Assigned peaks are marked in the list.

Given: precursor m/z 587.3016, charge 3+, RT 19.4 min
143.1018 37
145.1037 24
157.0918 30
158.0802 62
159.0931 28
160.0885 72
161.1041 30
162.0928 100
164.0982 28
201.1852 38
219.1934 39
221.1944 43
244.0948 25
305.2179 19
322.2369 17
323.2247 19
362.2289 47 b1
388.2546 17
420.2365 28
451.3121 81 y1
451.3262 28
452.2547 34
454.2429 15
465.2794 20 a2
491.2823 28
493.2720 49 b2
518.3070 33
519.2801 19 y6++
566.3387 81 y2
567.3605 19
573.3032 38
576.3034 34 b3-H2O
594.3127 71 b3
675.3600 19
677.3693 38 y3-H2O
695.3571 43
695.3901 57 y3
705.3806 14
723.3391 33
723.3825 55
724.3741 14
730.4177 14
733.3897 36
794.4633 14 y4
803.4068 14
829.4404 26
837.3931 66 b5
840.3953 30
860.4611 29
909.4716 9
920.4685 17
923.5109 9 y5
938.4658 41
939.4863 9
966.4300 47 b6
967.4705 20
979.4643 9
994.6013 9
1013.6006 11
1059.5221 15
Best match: [+304.2054]-GMTENEVEDK[+304.2054] (prob. 0.99)
Precursor mass error: -5.1 ppm | Explained intensity: 32% | Cleavages seen: 9 of 9 | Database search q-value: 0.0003 | Order taken from the database: none

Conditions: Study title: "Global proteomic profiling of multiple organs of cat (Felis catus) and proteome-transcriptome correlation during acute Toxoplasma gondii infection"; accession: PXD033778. organism=Felis catus. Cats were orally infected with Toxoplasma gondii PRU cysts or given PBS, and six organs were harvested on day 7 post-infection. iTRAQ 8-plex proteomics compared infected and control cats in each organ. Sample details: time: 7 days post-infection. The proteins underwent trypsin digestion. Acquisition instrument: TripleTOF 5600.